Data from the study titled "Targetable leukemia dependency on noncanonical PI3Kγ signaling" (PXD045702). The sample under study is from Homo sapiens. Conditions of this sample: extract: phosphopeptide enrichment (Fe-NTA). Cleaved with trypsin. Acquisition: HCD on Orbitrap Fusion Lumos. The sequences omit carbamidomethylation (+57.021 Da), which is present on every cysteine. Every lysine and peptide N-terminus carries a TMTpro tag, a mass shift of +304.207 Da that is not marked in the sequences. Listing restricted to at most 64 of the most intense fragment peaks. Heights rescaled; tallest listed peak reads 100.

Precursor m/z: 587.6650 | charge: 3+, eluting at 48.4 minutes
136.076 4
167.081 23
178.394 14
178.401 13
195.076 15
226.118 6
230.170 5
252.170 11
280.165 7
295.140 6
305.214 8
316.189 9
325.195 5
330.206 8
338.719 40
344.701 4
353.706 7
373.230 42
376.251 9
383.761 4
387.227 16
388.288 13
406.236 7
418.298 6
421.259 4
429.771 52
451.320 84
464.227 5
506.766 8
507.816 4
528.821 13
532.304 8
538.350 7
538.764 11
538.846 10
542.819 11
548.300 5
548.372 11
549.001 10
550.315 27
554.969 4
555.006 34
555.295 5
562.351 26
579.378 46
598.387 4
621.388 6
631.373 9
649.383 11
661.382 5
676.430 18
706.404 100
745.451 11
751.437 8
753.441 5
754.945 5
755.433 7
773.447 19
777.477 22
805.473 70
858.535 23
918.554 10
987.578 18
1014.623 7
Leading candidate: ASSVGVLS(ph)PQK (near certain)
Calculated monoisotopic mass: 1759.9730 Da; Matched intensity: 68%; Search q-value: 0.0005; Protein: HMG domain-containing protein 4 (HMGXB4, Q9UGU5); Residues: 490-500; Organism: Homo sapiens; Observed mass: 1759.973 Da; Stretches of unproven order: none
Peak labels:
451.320	y1
579.378	y2
676.430	y3
338.719	y3 2+
376.251	b1
550.315	b3
649.383	b4
706.404	b5
805.473	b6
918.554	b7
562.351	y2-NH3
330.206	y3-NH3 2+
745.451	y4-H3PO4
373.230	y4-H3PO4 2+
858.535	y5-H3PO4
429.771	y5-H3PO4 2+
1014.623	y7-H3PO4
507.816	y7-H3PO4 2+
532.304	b3-H2O
631.373	b4-H2O
987.578	b8-H3PO4
621.388	a4
777.477	a6
555.006	p-H3PO4 3+
226.118	internal PQ
305.214	intact tag